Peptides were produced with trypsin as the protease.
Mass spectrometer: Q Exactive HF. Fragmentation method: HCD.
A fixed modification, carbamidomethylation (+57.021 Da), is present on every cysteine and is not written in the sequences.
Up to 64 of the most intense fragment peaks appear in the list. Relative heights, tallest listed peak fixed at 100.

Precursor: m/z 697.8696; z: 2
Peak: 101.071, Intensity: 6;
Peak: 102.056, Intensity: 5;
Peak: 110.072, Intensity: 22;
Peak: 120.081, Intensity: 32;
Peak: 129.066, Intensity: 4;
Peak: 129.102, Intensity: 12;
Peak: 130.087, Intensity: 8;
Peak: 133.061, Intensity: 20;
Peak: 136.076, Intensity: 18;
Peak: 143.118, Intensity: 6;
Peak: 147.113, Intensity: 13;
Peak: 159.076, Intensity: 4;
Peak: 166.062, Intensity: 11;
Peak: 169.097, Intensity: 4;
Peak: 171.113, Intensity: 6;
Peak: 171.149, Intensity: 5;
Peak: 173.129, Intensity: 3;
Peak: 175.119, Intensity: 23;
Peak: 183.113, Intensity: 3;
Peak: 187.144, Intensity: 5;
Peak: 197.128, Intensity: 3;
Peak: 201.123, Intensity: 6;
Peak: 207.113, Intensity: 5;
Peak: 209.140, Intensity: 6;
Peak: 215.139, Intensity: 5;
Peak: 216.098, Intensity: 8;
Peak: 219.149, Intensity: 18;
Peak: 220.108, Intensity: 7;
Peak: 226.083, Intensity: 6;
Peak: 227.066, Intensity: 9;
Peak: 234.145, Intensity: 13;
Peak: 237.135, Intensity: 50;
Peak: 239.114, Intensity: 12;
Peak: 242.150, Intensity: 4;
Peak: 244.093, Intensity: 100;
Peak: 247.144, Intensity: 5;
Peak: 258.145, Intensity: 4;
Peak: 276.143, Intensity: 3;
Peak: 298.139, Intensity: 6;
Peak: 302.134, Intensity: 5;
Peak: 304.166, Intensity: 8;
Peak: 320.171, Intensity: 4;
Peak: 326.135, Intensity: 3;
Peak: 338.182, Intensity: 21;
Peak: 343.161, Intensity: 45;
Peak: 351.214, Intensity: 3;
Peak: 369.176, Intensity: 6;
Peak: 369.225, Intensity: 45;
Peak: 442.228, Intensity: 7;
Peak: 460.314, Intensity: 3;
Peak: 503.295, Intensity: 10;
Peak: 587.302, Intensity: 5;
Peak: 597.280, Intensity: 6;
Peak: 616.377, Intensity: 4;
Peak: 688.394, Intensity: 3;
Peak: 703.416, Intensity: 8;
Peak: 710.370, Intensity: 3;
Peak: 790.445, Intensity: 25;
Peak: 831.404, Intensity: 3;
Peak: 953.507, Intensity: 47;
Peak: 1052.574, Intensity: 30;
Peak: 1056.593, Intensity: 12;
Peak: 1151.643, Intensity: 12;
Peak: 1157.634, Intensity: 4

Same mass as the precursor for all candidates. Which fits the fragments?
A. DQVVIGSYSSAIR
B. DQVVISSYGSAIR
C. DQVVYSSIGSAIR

C, that is, DQVVYSSIGSAIR.

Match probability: 99%
Peak assignments: 175.119 [y1] | 503.295 [y5] | 616.377 [y6] | 703.416 [y7] | 790.445 [y8] | 953.507 [y9] | 1052.574 [y10] | 1151.643 [y11] | 244.093 [b2] | 343.161 [b3] | 442.228 [b4] | 226.083 [b2-H2O] | 227.066 [b2-NH3] | 326.135 [b3-NH3] | 216.098 [a2] | 143.118 [IG-CO internal] | 159.076 [SA internal] | 171.113 [IG internal] | 173.129 [SI-CO internal] | 183.113 [SI-H2O internal] | 201.123 [SI internal] | 258.145 [SIG internal] | 101.071 [immonium Q] | 136.076 [immonium Y]